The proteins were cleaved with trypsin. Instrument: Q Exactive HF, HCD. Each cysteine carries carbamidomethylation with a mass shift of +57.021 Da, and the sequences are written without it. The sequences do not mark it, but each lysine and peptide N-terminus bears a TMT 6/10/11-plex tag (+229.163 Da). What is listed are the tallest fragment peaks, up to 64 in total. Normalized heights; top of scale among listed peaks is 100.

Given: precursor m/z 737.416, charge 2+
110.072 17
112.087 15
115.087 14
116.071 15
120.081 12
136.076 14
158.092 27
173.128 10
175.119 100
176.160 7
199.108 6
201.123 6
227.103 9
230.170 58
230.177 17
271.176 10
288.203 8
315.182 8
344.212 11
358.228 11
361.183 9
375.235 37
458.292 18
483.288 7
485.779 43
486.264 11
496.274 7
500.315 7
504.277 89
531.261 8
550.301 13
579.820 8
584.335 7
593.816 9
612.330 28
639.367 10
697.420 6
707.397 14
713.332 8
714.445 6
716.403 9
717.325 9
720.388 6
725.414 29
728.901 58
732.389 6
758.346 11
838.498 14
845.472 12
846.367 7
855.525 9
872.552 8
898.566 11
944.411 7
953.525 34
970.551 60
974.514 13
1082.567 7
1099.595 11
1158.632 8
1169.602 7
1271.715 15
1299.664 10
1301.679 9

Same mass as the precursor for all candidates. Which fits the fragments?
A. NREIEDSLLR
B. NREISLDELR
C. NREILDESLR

Answer: C (NREILDESLR). Compare the matched b and y ions: 8 for A, 8 for B and 15 for C.

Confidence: near certain
Fragment assignments:
  112.087 imm(R-NH3)
  158.092 y1-NH3
  173.128 SL-CO internal
  175.119 y1
  201.123 SL internal
  230.170 cleaved tag
  271.176 y2-NH3
  288.203 y2
  344.212 b1
  375.235 y3
  483.288 b2-NH3
  485.779 b6(2+)
  486.264 y4-H2O
  500.315 b2
  504.277 y4
  550.301 b7(2+)
  593.816 b8(2+)
  612.330 b3-NH3
  725.414 b4-NH3
  728.901 p-NH3(2+)
  732.389 y6
  838.498 b5-NH3
  845.472 y7
  855.525 b5
  953.525 b6-NH3
  970.551 b6
  974.514 y8
  1082.567 b7-NH3
  1099.595 b7
  1169.602 b8-NH3